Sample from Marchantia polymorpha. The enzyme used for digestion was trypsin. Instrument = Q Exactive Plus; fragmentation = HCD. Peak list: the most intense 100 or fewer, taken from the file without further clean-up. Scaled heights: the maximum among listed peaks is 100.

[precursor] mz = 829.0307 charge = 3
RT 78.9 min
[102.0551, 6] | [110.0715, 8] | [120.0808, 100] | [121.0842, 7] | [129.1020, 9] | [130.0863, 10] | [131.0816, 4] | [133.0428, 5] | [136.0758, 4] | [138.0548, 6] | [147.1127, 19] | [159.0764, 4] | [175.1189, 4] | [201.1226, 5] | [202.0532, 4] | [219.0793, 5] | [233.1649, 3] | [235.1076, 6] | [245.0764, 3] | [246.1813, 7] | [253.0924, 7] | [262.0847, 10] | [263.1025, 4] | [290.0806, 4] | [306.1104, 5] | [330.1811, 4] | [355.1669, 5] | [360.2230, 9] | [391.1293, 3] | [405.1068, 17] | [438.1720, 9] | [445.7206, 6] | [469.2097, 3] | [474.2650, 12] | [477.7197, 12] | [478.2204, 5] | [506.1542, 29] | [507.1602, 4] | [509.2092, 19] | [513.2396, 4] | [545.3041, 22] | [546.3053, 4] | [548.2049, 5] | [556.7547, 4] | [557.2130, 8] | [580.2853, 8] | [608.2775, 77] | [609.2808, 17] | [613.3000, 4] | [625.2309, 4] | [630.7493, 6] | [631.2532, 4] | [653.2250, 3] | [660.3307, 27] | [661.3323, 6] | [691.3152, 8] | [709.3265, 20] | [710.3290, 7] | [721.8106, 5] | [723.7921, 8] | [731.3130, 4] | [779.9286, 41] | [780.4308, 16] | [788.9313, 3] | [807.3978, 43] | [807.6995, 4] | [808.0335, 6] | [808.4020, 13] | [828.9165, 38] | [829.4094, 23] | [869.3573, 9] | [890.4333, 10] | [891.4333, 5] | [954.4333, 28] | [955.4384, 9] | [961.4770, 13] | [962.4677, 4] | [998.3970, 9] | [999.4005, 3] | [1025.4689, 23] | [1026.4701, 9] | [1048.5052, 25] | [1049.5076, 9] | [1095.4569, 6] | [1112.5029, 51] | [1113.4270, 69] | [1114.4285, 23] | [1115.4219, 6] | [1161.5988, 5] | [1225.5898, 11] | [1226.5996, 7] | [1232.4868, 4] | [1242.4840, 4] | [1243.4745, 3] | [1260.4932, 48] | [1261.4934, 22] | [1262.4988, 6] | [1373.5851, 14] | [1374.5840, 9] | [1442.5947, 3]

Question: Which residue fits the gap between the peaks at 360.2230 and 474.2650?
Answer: Difference 114.0420, in line with asparagine (N) (residue mass 114.0429).

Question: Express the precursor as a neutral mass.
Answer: 2484.070 Da; that is (m/z − 1.00728) times 3.

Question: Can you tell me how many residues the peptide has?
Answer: A total of 22 residues.

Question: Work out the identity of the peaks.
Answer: Imm-E 102.06, Imm-H 110.07, Imm-F 120.08, Imm-F 13C 121.08, y(1)-H2O+ 129.10, y(1)-NH3+ 130.09, internal SA-CO 131.08, Imm-C(cam) 133.04, y(1)+ 147.11, internal SA 159.08, internal VT 201.12, internal AM(ox) 219.08, internal DF-CO 235.11, internal ED 245.08, y(2)+ 246.18, b(2)+ 253.09, internal TC(cam) 262.08, internal DF 263.10, internal C(cam)E 290.08, internal SAM(ox) 306.11, b(7)++ 355.17, y(3)+ 360.22, internal TC(cam)E 391.13, internal C(cam)ED 405.11, b(4)+ 438.17, y(8)-CH4SO++ 445.72, y(8)-NH3++ 469.21, y(4)+ 474.27, y(8)++ 477.72, y(8)++ 13C 478.22, internal TC(cam)ED 506.15, internal TC(cam)ED 13C 507.16, b(5)+ 509.21, y(9)++ 513.24, y(5)+ 545.30, y(5)+ 13C 546.31, b(10)-H2O++ 548.20, y(10)++ 556.75, b(10)++ 557.21, a(6)+ 580.29, b(6)+ 608.28, b(6)+ 13C 609.28, y(11)++ 613.30, b(11)++ 630.75, b(11)++ 13C 631.25, y(6)+ 660.33, y(6)+ 13C 661.33, b(7)-H2O+ 691.32, b(7)+ 709.33, b(7)+ 13C 710.33, b(13)-H2O++ 721.81, y(7)+ 807.40, parent-CH4SO+++ 807.70, parent-CH4SO+++ 13C 808.03, y(7)+ 13C 808.40, b(8)+ 869.36, y(8)-CH4SO+ 890.43, y(8)-CH4SO+ 13C 891.43, y(8)+ 954.43, y(8)+ 13C 955.44, y(9)-CH4SO+ 961.48, b(9)+ 998.40, b(9)+ 13C 999.40, y(9)+ 1025.47, y(9)+ 13C 1026.47, y(10)-CH4SO+ 1048.51, y(10)-CH4SO+ 13C 1049.51, y(10)+ 1112.50, b(10)+ 1113.43, b(10)+ 13C 1114.43, y(11)+ 1225.59, y(11)+ 13C 1226.60, b(11)-H2O+ 1242.48, b(11)+ 1260.49, b(11)+ 13C 1261.49, b(11)+ 13C2 1262.50, b(12)+ 1373.59, b(12)+ 13C 1374.58, b(13)-H2O+ 1442.59

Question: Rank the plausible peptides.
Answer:
- HDGQAVTC(cam)EDFLSAM(ox)FDANNVK (99%)

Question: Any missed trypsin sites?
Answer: None.

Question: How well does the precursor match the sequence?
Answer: Compared with the calculated m/z (829.0301), the error amounts to +0.7 ppm.